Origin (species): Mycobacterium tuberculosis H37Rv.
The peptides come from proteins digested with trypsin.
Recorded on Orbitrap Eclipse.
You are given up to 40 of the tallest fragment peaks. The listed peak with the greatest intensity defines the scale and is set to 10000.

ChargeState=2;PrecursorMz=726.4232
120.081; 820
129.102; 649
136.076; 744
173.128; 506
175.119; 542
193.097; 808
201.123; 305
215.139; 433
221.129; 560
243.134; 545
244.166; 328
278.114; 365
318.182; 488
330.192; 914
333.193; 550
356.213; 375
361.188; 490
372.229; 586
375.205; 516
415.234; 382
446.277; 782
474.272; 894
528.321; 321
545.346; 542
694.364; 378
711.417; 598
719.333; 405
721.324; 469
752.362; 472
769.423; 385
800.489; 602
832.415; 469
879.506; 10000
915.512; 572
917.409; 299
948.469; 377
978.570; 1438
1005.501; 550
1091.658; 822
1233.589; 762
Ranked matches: {"GVGFLVPAPGATPIR": "highly likely, 90%"}
Mods: none; Elemental formula: C68H110N18O17; Calculated mass: 1450.8296 Da; Precursor mass error: +1.5 ppm; Matched intensity: 58%; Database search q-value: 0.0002; Protein's organism: Mycobacterium tuberculosis; Neutral mass: 1450.832 Da
Explained peaks:
175.119: y1
711.417: y7
356.213: y7 2+
879.506: y9
978.570: y10
1091.658: y11
361.188: b4
474.272: b5
129.102: a2
333.193: a4
446.277: a5
318.182: int(GFL)
120.081: immonium F